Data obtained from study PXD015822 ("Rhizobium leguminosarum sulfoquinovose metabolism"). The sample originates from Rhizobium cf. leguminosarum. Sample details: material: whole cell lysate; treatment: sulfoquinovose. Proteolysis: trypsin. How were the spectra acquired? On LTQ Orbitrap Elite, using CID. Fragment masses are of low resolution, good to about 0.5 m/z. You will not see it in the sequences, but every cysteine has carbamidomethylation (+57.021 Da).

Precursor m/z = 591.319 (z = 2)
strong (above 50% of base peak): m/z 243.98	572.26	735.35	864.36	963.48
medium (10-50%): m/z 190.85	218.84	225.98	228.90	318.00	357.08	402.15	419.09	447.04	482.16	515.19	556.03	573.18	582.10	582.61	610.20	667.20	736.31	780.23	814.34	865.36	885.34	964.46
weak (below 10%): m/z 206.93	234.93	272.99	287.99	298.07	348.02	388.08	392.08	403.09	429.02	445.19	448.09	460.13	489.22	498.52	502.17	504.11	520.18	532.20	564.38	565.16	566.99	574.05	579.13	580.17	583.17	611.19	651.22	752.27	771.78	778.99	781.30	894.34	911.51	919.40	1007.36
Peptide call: AFVEYGINLR
Reliability: 0.99
Molecular formula: C55H84N14O15
Calculated mass: 1180.6241 Da
Matched intensity: 64%
Cleavages seen: 9 of 9
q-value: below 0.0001
Neutral mass: 1180.623 Da
Residues the ladder does not order: none
Fragment assignments:
y2	287.99
y3	402.15
y4	515.19
y5	572.26
y6	735.35
y7	864.36
y8	963.48
y8²⁺	482.16
y9²⁺	556.03
b2	218.84
b3	318.00
b4	447.04
b5	610.20
b6	667.20
b7	780.23
b8	894.34
b9	1007.36
b4-H2O	429.02
a4	419.09
a7	752.27
y3 13C	403.09
b4 13C	448.09
y5 13C	573.18
b5 13C	611.19
y6 13C	736.31
b7 13C	781.30
y7 13C	865.36
y8 13C	964.46